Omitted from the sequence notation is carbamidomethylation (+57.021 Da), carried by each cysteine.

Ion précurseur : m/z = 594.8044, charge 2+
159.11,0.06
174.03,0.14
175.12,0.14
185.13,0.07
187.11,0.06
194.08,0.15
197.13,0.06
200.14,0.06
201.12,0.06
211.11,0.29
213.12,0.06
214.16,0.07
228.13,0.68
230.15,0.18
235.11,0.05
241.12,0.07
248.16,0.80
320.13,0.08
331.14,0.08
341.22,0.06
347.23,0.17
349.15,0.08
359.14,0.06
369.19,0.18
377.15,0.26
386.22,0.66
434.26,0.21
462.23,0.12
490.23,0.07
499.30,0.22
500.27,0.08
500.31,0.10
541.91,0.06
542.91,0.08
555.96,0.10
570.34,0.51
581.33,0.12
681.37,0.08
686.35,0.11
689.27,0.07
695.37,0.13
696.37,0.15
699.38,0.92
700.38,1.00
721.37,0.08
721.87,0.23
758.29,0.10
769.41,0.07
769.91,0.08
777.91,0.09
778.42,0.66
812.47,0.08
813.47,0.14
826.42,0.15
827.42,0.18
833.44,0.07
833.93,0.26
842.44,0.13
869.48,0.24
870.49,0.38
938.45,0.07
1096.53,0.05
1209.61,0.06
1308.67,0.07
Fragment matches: 175.12 y1, 386.22 y4, 499.30 y5, 570.34 y6, 699.38 y7, 812.47 y8, 869.48 y9, 320.13 b3, 377.15 b4, 490.23 b5, 369.19 y4-NH3, 681.37 y7-H2O, 500.27 y10-NH3(2+), 359.14 b4-H2O, 349.15 a4, 462.23 a5
Best match: GDFGIEALPGGR
Chance of being right: 0.99
Formula: C52H81N15O17
Monoisotopic mass: 1187.5935 Da
Mass error: +0.6 ppm
Bond coverage: 7 of 11
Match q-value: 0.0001
Protein: Kelch repeat protein (CHLRE_03g192350v5, A8IWE8)
Location: 332-343
Observed mass: 1187.594 Da
Order not shown by the fragments: G1-F3, P9-G11

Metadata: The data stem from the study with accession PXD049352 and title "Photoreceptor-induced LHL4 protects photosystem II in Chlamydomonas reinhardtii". Derived from Chlamydomonas reinhardtii. Digest: trypsin. Instrument of acquisition: Orbitrap Exploris 480.